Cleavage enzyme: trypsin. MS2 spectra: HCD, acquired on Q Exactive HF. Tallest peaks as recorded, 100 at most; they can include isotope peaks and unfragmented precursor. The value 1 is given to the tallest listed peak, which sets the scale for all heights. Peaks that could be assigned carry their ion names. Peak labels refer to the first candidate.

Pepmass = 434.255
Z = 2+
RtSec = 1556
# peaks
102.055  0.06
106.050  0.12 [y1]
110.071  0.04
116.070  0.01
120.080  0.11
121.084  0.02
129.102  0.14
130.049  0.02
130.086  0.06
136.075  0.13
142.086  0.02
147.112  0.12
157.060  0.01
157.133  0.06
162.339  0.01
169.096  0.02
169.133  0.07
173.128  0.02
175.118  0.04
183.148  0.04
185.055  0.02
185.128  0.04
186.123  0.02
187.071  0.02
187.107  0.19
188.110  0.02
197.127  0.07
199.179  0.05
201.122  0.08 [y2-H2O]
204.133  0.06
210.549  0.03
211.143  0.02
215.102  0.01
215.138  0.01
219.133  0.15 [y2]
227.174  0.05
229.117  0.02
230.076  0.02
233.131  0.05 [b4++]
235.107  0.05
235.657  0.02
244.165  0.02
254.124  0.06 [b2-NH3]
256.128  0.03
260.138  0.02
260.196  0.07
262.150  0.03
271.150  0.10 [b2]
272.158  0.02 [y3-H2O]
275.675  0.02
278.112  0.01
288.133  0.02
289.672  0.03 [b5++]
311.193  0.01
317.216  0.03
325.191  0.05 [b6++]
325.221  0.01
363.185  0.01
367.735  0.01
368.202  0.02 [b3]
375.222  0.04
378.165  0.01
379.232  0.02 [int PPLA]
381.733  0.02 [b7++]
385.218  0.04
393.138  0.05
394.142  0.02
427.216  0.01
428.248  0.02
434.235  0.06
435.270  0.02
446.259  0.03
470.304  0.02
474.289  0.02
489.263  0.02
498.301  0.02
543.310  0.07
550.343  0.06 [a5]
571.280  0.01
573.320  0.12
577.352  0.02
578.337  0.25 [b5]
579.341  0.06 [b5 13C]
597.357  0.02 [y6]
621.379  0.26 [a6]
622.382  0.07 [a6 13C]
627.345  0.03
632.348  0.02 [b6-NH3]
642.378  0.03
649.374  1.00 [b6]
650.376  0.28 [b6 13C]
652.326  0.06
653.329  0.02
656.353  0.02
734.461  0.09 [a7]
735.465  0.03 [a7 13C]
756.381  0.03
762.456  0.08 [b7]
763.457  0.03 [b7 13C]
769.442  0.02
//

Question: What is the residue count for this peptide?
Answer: Length: 8 residues.

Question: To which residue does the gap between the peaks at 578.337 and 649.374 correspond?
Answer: Peak-to-peak difference 71.037; matches alanine (A), residue mass 71.037.

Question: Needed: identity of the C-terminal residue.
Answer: That is serine (S).

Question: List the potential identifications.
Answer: NRPPLALS, 0.98

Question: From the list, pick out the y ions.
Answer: y1, y2 and y6.

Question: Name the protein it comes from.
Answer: 60S ribosomal protein L18-like (LOC116304908, A0A6P8IWZ8, Actinia tenebrosa), residues 57 to 64.